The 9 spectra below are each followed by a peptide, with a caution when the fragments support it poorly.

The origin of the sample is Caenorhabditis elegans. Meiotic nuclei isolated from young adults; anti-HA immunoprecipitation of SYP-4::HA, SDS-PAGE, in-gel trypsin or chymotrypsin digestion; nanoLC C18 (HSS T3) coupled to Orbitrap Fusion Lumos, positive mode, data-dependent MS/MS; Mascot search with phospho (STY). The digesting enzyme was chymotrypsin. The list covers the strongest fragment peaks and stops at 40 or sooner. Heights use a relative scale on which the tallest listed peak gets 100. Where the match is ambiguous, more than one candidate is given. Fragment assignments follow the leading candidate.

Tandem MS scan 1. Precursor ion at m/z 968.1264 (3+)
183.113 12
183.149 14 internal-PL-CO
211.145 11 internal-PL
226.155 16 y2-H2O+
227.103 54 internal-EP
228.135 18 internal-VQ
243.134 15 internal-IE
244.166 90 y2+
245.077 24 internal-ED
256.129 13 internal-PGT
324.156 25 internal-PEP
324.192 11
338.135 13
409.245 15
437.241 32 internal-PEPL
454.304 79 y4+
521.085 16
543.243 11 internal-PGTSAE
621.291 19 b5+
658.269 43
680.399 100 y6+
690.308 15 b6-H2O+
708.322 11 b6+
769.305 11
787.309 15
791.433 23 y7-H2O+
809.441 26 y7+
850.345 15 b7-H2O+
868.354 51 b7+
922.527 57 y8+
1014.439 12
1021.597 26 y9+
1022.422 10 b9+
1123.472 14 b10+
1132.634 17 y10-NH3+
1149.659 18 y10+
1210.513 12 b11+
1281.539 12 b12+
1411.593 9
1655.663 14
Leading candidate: KEFTDSC[+57.0215]PGTSAEDEVQVIEPEPLPK, probability 99%
Monoisotopic mass: 2901.3590 Da | Precursor error: -0.6 ppm | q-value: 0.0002 | Protein: RING-type domain-containing protein (CELE_T20F5.7, P91483) | Residues: 263-288 | Protein's organism: Caenorhabditis elegans | Observed mass: 2901.357 Da | Peptide ends: one end was not made by the enzyme | Residues whose order the peaks leave open: K1-D5, P8-G9, E13-V16, P21-E22, P23-L24, P25-K26

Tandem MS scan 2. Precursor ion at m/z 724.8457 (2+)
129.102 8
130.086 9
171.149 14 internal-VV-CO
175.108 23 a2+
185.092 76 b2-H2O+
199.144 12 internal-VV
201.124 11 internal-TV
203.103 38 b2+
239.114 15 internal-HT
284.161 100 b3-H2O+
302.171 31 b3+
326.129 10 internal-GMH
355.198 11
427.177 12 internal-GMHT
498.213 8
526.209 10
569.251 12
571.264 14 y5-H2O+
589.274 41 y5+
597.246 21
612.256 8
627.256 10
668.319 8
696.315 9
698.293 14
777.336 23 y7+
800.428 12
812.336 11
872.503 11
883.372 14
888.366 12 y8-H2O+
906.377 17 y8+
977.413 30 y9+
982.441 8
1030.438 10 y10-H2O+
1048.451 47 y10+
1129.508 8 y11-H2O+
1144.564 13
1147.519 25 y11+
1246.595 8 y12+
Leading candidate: TTVVAAEGMHTGQF, probability 99%
Monoisotopic mass: 1447.6766 Da | Precursor error: +0.2 ppm | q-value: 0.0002 | Protein: Large ribosomal subunit protein uL2 (rpl-8, Q9XVF7) | Residues: 74-87 | Protein's organism: Caenorhabditis elegans | Observed mass: 1447.677 Da | Peptide ends: one end was not made by the enzyme | Residues whose order the peaks leave open: G8-M9, H10-F14

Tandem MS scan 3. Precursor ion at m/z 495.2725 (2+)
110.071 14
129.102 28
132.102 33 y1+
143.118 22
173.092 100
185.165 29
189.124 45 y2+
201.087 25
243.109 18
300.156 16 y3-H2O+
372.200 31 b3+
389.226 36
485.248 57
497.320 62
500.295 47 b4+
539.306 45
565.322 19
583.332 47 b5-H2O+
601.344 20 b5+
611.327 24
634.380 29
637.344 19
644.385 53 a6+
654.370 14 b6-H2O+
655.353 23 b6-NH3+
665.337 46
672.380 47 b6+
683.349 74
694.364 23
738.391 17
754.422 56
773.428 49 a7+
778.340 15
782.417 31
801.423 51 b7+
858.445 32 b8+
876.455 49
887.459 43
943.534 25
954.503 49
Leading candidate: RTNKTAEGL, probability 99%
Monoisotopic mass: 988.5302 Da | Precursor error: +0.3 ppm | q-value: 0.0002 | Protein: Large ribosomal subunit protein eL13 (rpl-13, P91128) | Residues: 102-110 | Protein's organism: Caenorhabditis elegans | Observed mass: 988.530 Da | Peptide ends: one end was not made by the enzyme | Residues whose order the peaks leave open: R1-N3

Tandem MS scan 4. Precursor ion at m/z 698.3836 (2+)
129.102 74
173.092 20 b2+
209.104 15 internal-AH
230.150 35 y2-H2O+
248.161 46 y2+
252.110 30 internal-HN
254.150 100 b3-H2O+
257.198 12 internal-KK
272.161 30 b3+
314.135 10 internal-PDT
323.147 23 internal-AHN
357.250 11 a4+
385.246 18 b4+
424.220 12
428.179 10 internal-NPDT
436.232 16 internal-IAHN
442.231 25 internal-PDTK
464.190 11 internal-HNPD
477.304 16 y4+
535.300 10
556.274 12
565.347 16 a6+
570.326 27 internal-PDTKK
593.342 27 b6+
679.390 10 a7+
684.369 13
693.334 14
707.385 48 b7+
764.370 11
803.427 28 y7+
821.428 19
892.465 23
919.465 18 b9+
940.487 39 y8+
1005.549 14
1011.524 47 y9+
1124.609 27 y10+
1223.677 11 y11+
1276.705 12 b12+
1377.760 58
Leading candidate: ATVIAHNPDTKKT, probability 99%
Monoisotopic mass: 1394.7518 Da | Precursor error: +0.6 ppm | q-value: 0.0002 | Protein: Large ribosomal subunit protein uL2 (rpl-8, Q9XVF7) | Residues: 134-146 | Protein's organism: Caenorhabditis elegans | Observed mass: 1394.753 Da | Peptide ends: one end was not made by the enzyme | Residues whose order the peaks leave open: A1-T2, P8-D9, T10-K11

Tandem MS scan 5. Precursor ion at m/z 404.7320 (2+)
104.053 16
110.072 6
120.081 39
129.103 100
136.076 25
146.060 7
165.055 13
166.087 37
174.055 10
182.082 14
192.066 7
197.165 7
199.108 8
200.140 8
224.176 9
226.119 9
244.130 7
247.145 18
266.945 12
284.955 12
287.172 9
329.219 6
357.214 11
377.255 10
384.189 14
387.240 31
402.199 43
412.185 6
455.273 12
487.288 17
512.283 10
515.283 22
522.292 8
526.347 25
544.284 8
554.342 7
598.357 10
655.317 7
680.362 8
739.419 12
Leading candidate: not identified
Observed mass: 807.449 Da

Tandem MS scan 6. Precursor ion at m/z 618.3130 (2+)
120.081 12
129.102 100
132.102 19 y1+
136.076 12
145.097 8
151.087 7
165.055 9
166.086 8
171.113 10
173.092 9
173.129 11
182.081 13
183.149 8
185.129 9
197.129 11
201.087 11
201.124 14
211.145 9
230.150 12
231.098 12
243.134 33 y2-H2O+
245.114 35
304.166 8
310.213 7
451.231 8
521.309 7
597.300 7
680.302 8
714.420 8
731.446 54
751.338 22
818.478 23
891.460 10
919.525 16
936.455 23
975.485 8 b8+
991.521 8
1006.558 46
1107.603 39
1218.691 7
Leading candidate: KKLEESMEEL, probability 60%
Observed mass: 1234.611 Da

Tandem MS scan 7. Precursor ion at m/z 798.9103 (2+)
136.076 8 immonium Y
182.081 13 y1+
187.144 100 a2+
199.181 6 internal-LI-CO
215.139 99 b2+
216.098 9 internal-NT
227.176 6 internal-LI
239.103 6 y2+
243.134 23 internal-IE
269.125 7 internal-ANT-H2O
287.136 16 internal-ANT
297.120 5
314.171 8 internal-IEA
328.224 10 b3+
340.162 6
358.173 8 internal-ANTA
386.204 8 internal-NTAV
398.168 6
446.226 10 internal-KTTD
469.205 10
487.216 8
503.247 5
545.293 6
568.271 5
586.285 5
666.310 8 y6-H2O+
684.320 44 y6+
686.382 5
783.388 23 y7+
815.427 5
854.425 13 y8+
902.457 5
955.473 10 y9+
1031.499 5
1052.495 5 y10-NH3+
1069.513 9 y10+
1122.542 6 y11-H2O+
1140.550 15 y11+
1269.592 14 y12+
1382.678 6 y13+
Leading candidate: TLIEANTAVKTTDGY, probability 99%
Monoisotopic mass: 1595.8043 Da | Precursor error: +1.1 ppm | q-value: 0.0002 | Protein: Small ribosomal subunit protein eS1 (rps-3A, P48154) | Residues: 117-131 | Protein's organism: Caenorhabditis elegans | Observed mass: 1595.806 Da | Peptide ends: one end was not made by the enzyme | Residues whose order the peaks leave open: T1-L2, K10-D13

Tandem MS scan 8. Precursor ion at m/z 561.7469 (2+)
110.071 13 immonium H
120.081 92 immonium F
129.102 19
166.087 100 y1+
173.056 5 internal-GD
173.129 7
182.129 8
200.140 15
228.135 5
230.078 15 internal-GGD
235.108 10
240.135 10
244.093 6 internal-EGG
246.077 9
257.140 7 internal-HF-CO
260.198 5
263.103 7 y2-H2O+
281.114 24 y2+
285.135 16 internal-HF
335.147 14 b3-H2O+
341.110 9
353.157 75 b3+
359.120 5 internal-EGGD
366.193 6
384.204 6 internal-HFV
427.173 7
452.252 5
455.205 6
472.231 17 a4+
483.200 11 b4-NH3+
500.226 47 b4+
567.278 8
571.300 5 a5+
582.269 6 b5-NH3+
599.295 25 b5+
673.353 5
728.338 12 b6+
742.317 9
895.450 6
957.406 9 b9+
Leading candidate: TNHFVEGGDF, probability 99%
Monoisotopic mass: 1121.4778 Da | Precursor error: +1.3 ppm | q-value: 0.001 | Protein: Large ribosomal subunit protein uL30 (rpl-7, O01802) | Residues: 220-229 | Protein's organism: Caenorhabditis elegans | Observed mass: 1121.479 Da | Peptide ends: one end was not made by the enzyme | Residues whose order the peaks leave open: T1-H3

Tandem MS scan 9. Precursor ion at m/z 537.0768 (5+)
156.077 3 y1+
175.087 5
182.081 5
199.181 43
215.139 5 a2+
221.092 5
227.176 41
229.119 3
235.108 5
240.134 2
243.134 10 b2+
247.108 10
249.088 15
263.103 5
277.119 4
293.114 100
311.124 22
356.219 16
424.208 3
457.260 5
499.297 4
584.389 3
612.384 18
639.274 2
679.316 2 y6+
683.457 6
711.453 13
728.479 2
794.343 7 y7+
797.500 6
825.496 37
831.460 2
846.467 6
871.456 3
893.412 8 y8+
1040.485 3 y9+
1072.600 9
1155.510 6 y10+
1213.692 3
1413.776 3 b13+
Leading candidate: IEKQKEKGNSVTAIDFVDSEHVAH, probability 90%
Monoisotopic mass: 2680.3457 Da | Precursor error: +0.7 ppm | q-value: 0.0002 | Protein: Transmembrane protein 53 (CELE_T10B11.6, Q9TZH8) | Residues: 278-301 | Protein's organism: Caenorhabditis elegans | Observed mass: 2680.348 Da | Peptide ends: one end was not made by the enzyme | Residues whose order the peaks leave open: I1-E2, K3-A13, S19-A23